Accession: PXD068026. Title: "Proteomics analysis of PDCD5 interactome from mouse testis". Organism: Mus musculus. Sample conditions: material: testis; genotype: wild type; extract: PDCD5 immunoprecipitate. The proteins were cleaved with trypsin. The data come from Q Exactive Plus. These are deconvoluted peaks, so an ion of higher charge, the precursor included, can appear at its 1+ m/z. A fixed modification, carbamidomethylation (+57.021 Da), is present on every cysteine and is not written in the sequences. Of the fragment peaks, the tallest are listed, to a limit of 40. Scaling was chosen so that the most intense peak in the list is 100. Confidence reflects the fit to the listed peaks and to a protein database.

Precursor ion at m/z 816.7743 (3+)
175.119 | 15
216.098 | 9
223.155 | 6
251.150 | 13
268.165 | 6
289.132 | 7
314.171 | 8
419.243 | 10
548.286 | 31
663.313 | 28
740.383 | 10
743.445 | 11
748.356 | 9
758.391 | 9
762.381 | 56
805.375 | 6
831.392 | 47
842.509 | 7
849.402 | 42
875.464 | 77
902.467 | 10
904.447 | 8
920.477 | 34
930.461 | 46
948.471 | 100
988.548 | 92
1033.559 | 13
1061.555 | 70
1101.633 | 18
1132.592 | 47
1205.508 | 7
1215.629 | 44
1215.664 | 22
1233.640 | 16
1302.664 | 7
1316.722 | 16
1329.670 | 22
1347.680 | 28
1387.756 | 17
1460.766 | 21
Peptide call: HLLHSCTVIATNILLVDEIMR, probability 0.99
Modified residues: only the fixed ones; Formula: C107H182N30O31S2; Calculated monoisotopic mass: 2447.3029 Da; Matched intensity: 91%; Bonds covered: 15 of 20; Taxon: Mus musculus; Precursor neutral mass: 2447.301 Da; Order not fixed by the main ion series: H1-L2, L3-C6, I19-M20
Fragment annotation: 175.119 y1 | 419.243 y3 | 548.286 y4 | 663.313 y5 | 762.381 y6 | 875.464 y7 | 988.548 y8 | 1101.633 y9 | 1215.664 y10 | 1316.722 y11 | 1387.756 y12 | 251.150 b2 | 748.356 b6 | 849.402 b7 | 948.471 b8 | 1061.555 b9 | 1132.592 b10 | 1233.640 b11 | 1347.680 b12 | 1460.766 b13 | 289.132 y2-NH3 | 831.392 b7-H2O | 930.461 b8-H2O | 1215.629 b11-H2O | 1329.670 b12-H2O | 223.155 a2 | 920.477 a8 | 1033.559 a9 | 216.098 int(TN)